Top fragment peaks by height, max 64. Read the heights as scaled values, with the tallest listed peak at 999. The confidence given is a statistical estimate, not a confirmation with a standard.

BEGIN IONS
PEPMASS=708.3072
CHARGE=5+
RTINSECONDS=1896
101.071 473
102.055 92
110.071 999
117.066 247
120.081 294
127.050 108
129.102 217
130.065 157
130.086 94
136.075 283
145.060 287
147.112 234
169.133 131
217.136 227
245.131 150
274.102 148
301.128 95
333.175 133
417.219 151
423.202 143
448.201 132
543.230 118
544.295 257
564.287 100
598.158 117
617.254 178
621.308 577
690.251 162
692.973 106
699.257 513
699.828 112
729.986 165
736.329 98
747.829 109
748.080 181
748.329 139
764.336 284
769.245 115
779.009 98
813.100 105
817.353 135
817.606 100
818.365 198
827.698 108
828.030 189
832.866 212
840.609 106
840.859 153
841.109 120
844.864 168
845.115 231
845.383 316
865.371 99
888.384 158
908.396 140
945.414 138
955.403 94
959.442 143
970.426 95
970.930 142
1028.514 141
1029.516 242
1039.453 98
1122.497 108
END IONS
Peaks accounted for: 417.219 y4 | 564.287 y5 | 621.308 y6 | 423.202 y8^2+ | 959.442 y9 | 1122.497 y10 | 764.336 y14^2+ | 832.866 y15^2+ | 970.426 y17^2+ | 692.973 y18^3+ | 827.698 y21^3+ | 908.396 y24^3+ | 145.060 b2 | 888.384 y16-NH3^2+ | 127.050 b2-H2O | 117.066 a2 | 543.230 int QNYH | 101.071 immonium Q | 102.055 immonium E | 110.071 immonium H | 120.081 immonium F | 136.075 immonium Y | 828.030 y21^3+ M+1 | 970.930 y17^2+ M+1
Rank 1: GSQNYHQGGQFEQHFQHGGYQYNHSGFGQGR, highly likely
PTMs: none
Calculated monoisotopic mass: 3536.5168 Da
Error: -4.9 ppm
Matched intensity: 46%
Source protein: Protein FAM98A (FAM98A, Q8NCA5)
Taxon: Homo sapiens

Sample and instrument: Taxon: Homo sapiens. Recorded for this sample: strain: HEK293; material: cells; extract: total proteome; method: SILAC labelling; fraction: 10. Protease for the digest: trypsin. MS2 fragmentation method: HCD.